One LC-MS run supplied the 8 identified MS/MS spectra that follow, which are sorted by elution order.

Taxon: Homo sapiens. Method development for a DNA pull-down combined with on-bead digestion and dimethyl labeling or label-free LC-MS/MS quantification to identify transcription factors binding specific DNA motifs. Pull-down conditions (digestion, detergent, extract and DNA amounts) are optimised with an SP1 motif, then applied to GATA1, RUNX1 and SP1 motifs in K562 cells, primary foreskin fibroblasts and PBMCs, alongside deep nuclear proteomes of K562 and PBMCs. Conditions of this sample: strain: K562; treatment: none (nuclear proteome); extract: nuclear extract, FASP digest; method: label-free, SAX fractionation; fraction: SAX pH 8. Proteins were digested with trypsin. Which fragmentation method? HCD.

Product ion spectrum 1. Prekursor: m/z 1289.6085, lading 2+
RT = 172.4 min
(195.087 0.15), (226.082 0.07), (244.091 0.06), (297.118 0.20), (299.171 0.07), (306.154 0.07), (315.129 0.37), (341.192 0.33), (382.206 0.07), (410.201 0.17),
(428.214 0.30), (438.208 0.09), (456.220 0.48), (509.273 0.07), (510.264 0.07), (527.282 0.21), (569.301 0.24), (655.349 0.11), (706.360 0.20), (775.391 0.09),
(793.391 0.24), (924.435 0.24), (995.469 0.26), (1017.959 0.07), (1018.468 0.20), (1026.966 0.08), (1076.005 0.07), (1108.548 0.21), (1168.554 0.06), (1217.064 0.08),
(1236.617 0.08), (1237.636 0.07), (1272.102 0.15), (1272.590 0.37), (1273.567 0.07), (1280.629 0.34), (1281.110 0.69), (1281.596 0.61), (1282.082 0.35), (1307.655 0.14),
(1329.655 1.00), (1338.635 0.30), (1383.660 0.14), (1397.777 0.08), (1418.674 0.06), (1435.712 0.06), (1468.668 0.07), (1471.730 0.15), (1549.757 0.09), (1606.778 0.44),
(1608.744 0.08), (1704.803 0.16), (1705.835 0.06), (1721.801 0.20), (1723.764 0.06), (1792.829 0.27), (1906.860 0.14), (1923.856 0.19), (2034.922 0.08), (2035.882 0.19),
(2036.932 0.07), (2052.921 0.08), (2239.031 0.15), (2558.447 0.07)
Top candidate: ENALVQMADGNQAQLAMSHLN(+0.98)GHK (prob. 99%)
Fragment ions: 195.087 int GH | 226.082 b2-H2O | 244.091 b2 | 297.118 b3-H2O | 299.171 int NAL | 315.129 b3 | 341.192 y3 | 410.201 b4-H2O | 428.214 b4 | 438.208 y4-H2O | 456.220 y4 | 509.273 b5-H2O | 510.264 b5-NH3 | 527.282 b5 | 569.301 y5 | 655.349 b6 | 706.360 y6 | 775.391 y14++ | 793.391 y7 | 924.435 y8 | 995.469 y9 | 1017.959 y19-NH3++ | 1076.005 y20++ | 1108.548 y10 | 1236.617 y11 | 1281.110 parent-NH3++ | 1307.655 y12 | 1418.674 y13-NH3 | 1435.712 y13 | 1549.757 y14 | 1606.778 y15 | 1704.803 y16-NH3 | 1721.801 y16 | 1792.829 y17 | 1906.860 y18-NH3 | 1923.856 y18 | 2034.922 y19-NH3

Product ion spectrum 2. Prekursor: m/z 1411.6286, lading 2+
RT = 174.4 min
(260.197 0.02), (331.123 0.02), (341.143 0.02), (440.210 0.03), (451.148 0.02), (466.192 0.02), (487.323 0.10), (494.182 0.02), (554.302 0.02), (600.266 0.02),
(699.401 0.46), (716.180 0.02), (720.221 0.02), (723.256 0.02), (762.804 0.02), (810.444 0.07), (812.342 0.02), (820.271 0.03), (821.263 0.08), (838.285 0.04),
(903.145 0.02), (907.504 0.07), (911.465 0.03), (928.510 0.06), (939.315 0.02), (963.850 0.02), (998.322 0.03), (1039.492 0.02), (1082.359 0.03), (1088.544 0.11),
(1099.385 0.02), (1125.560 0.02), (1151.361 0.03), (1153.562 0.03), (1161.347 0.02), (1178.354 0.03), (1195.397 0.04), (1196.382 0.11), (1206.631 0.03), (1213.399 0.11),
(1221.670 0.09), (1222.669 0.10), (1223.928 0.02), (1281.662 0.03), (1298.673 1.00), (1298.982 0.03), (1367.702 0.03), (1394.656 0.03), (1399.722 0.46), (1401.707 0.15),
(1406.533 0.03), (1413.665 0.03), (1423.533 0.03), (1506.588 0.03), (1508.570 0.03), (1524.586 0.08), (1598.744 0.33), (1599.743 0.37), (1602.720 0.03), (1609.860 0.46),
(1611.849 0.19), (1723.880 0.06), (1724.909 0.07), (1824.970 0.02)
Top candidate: ASGDYDNDC(+57.02)TNPITPLC(+57.02)TQPDQVIK (prob. 99%)
Fragment ions: 260.197 y2 | 331.123 b4 | 341.143 int QPD | 440.210 int PDQV | 451.148 int GDYD | 466.192 a5 | 487.323 y4 | 494.182 b5 | 699.401 y6 | 723.256 b7 | 810.444 y7-NH3 | 820.271 b8-H2O | 821.263 b8-NH3 | 838.285 b8 | 928.510 y8 | 998.322 b9 | 1088.544 y9 | 1195.397 b11-H2O | 1196.382 b11-NH3 | 1213.399 b11 | 1281.662 y11-NH3 | 1298.673 y11 | 1399.722 y12 | 1406.533 b13-NH3 | 1423.533 b13 | 1506.588 b14-H2O | 1524.586 b14 | 1609.860 y14 | 1723.880 y15 | 1824.970 y16

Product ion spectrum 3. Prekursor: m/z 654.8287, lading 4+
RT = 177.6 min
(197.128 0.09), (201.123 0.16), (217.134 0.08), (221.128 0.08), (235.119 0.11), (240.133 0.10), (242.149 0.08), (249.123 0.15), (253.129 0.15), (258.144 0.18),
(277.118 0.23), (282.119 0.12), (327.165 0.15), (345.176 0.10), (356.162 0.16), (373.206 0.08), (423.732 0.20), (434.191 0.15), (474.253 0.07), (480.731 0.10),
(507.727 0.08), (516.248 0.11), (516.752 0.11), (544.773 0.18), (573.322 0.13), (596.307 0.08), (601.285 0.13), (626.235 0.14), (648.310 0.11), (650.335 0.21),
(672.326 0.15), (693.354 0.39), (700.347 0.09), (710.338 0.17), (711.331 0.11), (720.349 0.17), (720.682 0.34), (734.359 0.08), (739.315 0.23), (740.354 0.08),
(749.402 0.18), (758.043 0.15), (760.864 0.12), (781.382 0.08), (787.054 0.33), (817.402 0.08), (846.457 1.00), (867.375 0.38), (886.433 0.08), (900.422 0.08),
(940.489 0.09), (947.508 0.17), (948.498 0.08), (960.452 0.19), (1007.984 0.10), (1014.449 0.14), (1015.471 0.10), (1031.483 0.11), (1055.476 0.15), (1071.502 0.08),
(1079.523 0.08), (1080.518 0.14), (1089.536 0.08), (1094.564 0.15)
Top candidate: SGISLGSPFHLTPDQEEKPFTSNK (prob. 90%)
Fragment ions: 240.133 b3-H2O | 258.144 b3 | 327.165 b4-H2O | 345.176 b4 | 596.307 y5 | 672.326 y17+++ | 693.354 y6 | 710.338 y12++ | 720.349 y19+++ | 720.682 y19+++ iso1 | 758.043 y20+++ | 760.864 y13++ | 787.054 y21+++ | 817.402 y14++ | 1007.984 y17++ | 1071.502 y19-NH3++ | 1079.523 y9

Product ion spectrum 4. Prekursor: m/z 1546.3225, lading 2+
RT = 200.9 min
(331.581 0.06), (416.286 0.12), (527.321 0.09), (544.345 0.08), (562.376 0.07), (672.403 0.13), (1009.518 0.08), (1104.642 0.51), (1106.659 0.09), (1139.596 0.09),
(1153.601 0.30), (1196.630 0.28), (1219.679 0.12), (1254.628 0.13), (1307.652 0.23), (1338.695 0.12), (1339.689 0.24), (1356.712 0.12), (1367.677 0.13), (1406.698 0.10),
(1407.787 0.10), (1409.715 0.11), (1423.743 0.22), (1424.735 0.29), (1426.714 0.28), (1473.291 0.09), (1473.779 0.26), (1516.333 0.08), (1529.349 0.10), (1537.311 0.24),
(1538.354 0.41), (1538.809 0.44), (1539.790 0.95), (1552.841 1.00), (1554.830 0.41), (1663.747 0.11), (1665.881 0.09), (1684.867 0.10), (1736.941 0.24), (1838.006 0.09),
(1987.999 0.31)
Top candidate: STGLILDSGATHTTAIPVHDGYVLQQGIVK (prob. 90%)
Fragment ions: 416.286 y4 | 527.321 y5-NH3 | 544.345 y5 | 672.403 y6 | 1104.642 y10 | 1153.601 b12 | 1196.630 y23++ | 1219.679 y11 | 1254.628 b13 | 1338.695 b26++ | 1339.689 y12-NH3 | 1356.712 y12 | 1423.743 b28++ | 1426.714 b15 | 1473.291 b29++ | 1537.311 parent-H2O++ | 1539.790 b16 | 1552.841 y14 | 1736.941 y16 | 1838.006 y17 | 1987.999 b20

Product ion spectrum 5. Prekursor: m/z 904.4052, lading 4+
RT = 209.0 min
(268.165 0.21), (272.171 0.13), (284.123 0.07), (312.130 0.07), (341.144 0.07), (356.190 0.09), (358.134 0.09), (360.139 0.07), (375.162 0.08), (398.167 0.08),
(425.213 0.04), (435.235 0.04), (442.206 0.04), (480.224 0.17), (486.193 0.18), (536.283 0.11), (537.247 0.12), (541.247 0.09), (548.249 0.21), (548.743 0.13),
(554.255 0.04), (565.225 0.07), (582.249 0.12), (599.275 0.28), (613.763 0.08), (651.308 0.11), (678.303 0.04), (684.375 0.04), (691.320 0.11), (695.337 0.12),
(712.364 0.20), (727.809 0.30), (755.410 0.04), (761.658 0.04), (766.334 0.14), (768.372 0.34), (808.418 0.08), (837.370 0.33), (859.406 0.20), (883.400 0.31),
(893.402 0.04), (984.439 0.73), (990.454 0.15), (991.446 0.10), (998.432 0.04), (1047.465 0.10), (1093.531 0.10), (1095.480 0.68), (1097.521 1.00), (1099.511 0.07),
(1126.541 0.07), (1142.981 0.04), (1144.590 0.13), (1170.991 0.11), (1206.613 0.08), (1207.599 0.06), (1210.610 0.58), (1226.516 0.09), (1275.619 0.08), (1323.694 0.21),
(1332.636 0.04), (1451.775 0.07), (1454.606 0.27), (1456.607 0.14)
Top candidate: ATIPGPPMGPGPAMGPEGAANMGTPMMPDN(+0.98)GAVHNDR (prob. 90%)
Fragment ions: 268.165 b3-H2O | 284.123 int GPE | 341.144 int GPEG | 360.139 int PMM | 442.206 y8++ | 480.224 int PGPPM | 537.247 int PGPPMG | 541.247 y4 | 548.249 y10++ | 613.763 y11++ | 727.809 y13++ | 761.658 y22+++ | 768.372 y7 | 883.400 y8 | 998.432 y9 | 1095.480 y10 | 1144.590 b13 | 1226.516 y11 | 1275.619 b14 | 1332.636 b15 | 1454.606 y13

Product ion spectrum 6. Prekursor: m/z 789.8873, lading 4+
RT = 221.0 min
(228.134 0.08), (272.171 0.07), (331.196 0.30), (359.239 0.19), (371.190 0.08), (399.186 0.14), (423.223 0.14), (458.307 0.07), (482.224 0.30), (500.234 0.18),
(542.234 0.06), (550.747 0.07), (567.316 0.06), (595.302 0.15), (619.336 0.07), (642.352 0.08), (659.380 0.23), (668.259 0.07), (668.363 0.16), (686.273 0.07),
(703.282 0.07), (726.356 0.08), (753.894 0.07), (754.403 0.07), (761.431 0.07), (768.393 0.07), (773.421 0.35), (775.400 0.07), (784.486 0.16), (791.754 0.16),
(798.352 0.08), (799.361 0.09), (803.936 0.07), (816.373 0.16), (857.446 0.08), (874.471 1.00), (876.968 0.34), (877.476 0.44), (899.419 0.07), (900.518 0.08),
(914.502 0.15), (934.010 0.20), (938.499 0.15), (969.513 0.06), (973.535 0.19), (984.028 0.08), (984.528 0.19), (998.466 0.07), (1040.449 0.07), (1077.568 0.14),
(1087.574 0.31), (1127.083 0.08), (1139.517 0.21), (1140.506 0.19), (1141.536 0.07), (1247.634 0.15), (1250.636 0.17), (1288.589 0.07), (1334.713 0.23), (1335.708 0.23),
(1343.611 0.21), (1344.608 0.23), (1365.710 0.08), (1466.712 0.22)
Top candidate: QTAEESGITNSASSTLLSEYNVTNNSVALR (prob. 90%)
Fragment ions: 359.239 y3 | 458.307 y4 | 642.352 y6-NH3 | 659.380 y6 | 703.282 b7 | 773.421 y7 | 798.352 b8-H2O | 816.373 b8 | 857.446 y8-NH3 | 874.471 y8 | 899.419 b9-H2O | 973.535 y9 | 1087.574 y10 | 1247.634 y24-NH3++ | 1250.636 y11 | 1466.712 y13

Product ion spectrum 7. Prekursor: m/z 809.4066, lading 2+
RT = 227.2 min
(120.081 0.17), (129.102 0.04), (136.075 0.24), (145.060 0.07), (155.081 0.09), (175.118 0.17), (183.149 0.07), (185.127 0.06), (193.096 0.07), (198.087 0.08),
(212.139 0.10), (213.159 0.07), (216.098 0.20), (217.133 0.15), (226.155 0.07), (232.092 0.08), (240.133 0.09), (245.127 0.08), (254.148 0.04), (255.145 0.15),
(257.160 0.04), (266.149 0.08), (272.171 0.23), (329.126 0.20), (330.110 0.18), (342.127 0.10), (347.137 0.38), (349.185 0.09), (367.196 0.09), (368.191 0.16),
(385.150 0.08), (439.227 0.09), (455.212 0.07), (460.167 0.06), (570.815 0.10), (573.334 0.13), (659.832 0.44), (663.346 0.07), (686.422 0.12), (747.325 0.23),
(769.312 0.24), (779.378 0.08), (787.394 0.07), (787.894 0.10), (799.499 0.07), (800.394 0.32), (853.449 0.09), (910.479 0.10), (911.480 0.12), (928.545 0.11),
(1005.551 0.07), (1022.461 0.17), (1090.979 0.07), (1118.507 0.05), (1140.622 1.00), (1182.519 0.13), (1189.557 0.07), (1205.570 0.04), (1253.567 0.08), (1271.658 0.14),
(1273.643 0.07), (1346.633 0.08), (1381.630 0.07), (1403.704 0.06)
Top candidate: QSMMPDELLTSLPR (prob. 90%)
Fragment ions: 175.118 y1 | 198.087 b2-H2O | 216.098 b2 | 255.145 y2-NH3 | 272.171 y2 | 329.126 b3-H2O | 330.110 b3-NH3 | 342.127 int PDE | 347.137 b3 | 455.212 int PDEL | 460.167 b4-H2O | 570.815 y10++ | 573.334 y5 | 686.422 y6 | 799.499 y7 | 800.394 parent-H2O++ | 928.545 y8 | 1140.622 y10 | 1271.658 y11 | 1346.633 b12

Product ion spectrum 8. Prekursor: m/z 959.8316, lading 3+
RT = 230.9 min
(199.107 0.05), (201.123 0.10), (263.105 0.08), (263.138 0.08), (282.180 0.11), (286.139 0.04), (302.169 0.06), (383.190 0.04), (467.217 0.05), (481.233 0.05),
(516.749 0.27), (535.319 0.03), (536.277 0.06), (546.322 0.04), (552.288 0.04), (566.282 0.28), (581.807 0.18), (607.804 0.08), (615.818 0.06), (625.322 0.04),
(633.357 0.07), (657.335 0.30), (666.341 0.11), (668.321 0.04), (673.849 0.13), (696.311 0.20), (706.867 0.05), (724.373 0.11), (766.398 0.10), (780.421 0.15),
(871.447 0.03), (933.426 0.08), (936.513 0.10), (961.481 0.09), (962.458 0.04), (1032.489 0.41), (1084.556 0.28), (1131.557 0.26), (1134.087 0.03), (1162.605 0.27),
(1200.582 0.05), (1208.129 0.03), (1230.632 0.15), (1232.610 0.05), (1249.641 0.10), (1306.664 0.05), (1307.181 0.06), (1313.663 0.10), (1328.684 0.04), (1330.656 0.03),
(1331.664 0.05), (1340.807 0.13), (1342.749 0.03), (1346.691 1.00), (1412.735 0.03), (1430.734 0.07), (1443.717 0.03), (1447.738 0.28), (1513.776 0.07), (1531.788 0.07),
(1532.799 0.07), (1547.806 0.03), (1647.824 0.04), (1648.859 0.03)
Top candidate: VDALHC(+57.02)PPAAVVTVTPSPEGVFSSLQAK (prob. 99%)
Fragment ions: 199.107 int TP | 201.123 y2-NH3 | 286.139 b3 | 302.169 int TVT | 383.190 int TPSP | 481.233 b9++ | 516.749 b10++ | 535.319 int PPAAVV | 536.277 b5 | 546.322 y5 | 566.282 b11++ | 581.807 y11++ | 615.818 b12++ | 625.322 y12++ | 633.357 y6 | 657.335 b13-H2O++ | 666.341 b13++ | 673.849 y13++ | 696.311 b6 | 706.867 b14-H2O++ | 724.373 y14++ | 766.398 b15++ | 780.421 y7 | 936.513 y9 | 1032.489 b10 | 1131.557 b11 | 1162.605 y11 | 1230.632 b12 | 1232.610 y12-NH3 | 1249.641 y12 | 1313.663 b13-H2O | 1328.684 y13-H2O | 1331.664 b13 | 1346.691 y13 | 1412.735 b14-H2O | 1430.734 b14 | 1447.738 y14 | 1513.776 b15-H2O | 1531.788 b15 | 1532.799 b15 iso1